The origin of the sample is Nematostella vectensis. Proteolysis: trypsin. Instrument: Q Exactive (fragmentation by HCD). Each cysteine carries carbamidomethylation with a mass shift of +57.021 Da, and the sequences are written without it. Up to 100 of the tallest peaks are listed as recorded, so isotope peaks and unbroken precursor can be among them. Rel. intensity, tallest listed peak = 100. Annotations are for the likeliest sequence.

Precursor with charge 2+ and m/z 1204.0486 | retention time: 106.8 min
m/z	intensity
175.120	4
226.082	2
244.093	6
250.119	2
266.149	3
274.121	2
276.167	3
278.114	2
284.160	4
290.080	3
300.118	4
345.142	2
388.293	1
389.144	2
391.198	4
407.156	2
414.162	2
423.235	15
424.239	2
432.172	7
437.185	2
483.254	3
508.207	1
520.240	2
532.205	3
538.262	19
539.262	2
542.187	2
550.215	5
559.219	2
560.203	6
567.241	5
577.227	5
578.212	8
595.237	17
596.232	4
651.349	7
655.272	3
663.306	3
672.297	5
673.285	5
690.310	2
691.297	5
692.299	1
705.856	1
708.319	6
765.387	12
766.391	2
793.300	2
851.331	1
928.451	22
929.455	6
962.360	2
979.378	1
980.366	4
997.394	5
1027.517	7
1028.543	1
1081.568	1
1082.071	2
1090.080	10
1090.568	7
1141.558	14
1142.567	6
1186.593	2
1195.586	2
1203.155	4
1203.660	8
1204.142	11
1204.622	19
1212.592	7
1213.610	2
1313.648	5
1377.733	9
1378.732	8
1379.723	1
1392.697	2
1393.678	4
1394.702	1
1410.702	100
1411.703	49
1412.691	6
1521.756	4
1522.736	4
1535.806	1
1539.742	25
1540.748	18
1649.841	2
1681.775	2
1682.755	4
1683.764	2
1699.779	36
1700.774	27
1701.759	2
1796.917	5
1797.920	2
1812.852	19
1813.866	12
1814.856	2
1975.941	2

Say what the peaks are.
mz,ion
175.120,y1
276.167,y2
423.235,y3
538.262,y4
651.349,y5
765.387,y6
928.451,y7
1027.517,y8
1141.558,y9
1212.592,y10
1313.648,y11
1410.702,y12
705.856,y12++
1539.742,y13
1699.779,y14
1812.852,y15
1975.941,y16
432.172,b4
595.237,b5
708.319,b6
997.394,b8
1195.586,y10-NH3
1392.697,y12-H2O
1393.678,y12-NH3
1681.775,y14-H2O
1682.755,y14-NH3
300.118,b3-H2O
414.162,b4-H2O
577.227,b5-H2O
578.212,b5-NH3
690.310,b6-H2O
691.297,b6-NH3
851.331,b7-NH3
979.378,b8-H2O
980.366,b8-NH3
567.241,a5
226.082,int. EN-H2O
244.093,int. EN
250.119,int. NY-CO
274.121,int. LC
278.114,int. NY
290.080,int. CE
345.142,int. TEN
389.144,int. ENY-H2O
391.198,int. NYL
407.156,int. ENY
437.185,int. YLC
483.254,int. PTANV
508.207,int. TENY
520.240,int. ENYL
424.239,y3 isotope
539.262,y4 isotope
692.299,b6-NH3 isotope
766.391,y6 isotope
929.455,y7 isotope
1142.567,y9 isotope
1411.703,y12 isotope
1540.748,y13 isotope
1683.764,y14-NH3 isotope
1700.774,y14 isotope
1813.866,y15 isotope
1814.856,y15 2nd isotope

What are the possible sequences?
STENYLCEPTANVYNIDFTR - 99%